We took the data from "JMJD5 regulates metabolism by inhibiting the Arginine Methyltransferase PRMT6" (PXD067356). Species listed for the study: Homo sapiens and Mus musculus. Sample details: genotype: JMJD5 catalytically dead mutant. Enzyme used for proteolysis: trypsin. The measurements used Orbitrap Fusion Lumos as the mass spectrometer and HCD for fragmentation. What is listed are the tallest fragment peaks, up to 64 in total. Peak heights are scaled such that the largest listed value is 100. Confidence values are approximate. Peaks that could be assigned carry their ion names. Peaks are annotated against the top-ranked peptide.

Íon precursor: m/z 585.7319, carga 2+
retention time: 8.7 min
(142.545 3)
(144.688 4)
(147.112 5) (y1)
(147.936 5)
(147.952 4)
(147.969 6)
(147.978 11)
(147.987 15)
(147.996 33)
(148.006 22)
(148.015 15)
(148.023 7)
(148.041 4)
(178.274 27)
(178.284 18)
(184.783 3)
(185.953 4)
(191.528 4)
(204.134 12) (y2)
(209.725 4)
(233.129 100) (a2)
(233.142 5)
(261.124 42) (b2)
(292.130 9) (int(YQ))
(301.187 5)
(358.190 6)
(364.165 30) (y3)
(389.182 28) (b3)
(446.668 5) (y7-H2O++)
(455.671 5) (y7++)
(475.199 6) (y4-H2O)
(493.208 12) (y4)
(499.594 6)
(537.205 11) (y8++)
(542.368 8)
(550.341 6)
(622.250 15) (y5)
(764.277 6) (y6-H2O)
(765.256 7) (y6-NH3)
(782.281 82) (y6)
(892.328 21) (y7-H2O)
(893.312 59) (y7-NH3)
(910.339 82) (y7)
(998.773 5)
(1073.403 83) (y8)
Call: PYQC[+57.0215]EEC[+57.0215]GK
Reliability: near certain, 99%
Modifications: carbamidomethylation on C4 and carbamidomethylation on C7
Monoisotopic mass: 1169.4481 Da
Intensity explained: 73%
Bonds covered: 8 of 8
Observed mass: 1169.449 Da